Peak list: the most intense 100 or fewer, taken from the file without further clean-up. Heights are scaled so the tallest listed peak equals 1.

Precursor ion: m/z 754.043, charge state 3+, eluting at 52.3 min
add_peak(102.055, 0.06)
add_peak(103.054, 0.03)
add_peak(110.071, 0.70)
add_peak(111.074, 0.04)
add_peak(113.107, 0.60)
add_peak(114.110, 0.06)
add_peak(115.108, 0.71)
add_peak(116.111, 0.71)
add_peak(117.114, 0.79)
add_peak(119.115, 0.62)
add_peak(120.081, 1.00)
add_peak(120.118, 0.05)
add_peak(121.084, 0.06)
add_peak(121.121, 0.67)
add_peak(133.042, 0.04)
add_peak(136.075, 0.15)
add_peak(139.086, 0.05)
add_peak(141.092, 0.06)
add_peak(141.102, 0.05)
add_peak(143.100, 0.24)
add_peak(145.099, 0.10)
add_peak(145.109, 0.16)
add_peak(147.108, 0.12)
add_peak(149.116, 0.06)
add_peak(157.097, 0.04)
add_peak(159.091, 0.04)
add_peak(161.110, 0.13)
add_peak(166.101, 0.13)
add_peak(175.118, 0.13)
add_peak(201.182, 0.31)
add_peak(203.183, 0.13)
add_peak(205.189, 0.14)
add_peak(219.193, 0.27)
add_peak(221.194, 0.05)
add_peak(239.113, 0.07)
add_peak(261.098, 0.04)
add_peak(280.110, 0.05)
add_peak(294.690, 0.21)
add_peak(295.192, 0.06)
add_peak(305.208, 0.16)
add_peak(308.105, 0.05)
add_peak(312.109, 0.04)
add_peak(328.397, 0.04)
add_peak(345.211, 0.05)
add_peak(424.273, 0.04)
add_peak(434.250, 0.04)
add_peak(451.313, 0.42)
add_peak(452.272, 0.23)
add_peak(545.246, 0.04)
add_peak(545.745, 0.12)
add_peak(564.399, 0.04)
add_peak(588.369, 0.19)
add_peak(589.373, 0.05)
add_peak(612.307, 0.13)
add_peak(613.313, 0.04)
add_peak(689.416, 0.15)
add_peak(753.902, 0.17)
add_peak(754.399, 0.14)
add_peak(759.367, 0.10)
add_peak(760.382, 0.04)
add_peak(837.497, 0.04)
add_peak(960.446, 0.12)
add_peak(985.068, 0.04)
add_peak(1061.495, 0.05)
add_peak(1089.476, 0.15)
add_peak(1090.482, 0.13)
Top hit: (+304.21)-FC(+57.02)FSNEFSTFTHK(+304.21) (very high)
Modified residues: an iTRAQ 8-plex tag on the N-terminus, carbamidomethylation on C2 and an iTRAQ 8-plex tag on K13
Calculated monoisotopic mass: 2259.1244 Da
Share of listed intensity explained: 62%
Measured neutral mass: 2259.107 Da
Order not fixed by the main ion series: S4-N5, F7-F10
Fragment assignments: y1 451.313 | y2 588.369 | y2^2 294.690 | y3 689.416 | y3^2 345.211 | b1 452.272 | b2 612.307 | b3 759.367 | b5 960.446 | b6 1089.476 | a1 424.273 | a6 1061.495 | Imm-E 102.055 | Imm-H 110.071 | Imm-C(cam) 133.042 | whole tag 305.208 | tag reporter 113.107 | tag reporter 114.110 | tag reporter 115.108 | tag reporter 116.111 | tag reporter 117.114 | tag reporter 119.115 | tag reporter 120.118 | tag reporter 121.121 | Imm-H isotope 111.074 | y2^2 isotope 295.192 | y2 isotope 589.373 | b2 isotope 613.313 | b6 isotope 1090.482

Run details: Digestion of the proteins employed trypsin. Note that the instrument was Q Exactive.